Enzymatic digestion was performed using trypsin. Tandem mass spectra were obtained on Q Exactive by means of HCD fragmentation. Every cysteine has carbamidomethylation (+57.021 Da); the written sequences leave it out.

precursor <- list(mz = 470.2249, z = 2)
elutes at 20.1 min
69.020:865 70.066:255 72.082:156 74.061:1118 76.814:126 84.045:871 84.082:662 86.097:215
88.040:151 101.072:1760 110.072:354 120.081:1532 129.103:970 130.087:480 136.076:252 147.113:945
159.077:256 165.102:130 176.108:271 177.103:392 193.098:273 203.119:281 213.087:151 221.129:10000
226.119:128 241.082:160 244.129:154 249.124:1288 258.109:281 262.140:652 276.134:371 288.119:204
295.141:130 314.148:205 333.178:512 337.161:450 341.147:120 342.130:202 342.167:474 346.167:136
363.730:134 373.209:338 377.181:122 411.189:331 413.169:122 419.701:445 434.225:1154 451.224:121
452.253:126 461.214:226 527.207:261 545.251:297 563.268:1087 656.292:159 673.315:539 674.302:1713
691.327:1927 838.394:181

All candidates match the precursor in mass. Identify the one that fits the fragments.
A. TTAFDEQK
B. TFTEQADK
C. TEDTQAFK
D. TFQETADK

D, which is TFQETADK.

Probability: 0.99
What each peak is: a1 at 74.061, imm(E-H2O) at 84.045, imm(K-NH3) at 84.082, imm(D) at 88.040, imm(Q) at 101.072, imm(F) at 120.081, y1-H2O at 129.103, y1-NH3 at 130.087, y1 at 147.113, a2 at 221.129, y2-H2O at 244.129, b2 at 249.124, int QE at 258.109, y2 at 262.140, int FQ at 276.134, int TAD at 288.119, y3 at 333.178, y6-H2O²⁺ at 337.161, y6²⁺ at 346.167, b3 at 377.181, y7-NH3²⁺ at 411.189, y7²⁺ at 419.701, y4 at 434.225, y5 at 563.268, y6-H2O at 673.315, y6-NH3 at 674.302, y6 at 691.327, y7 at 838.394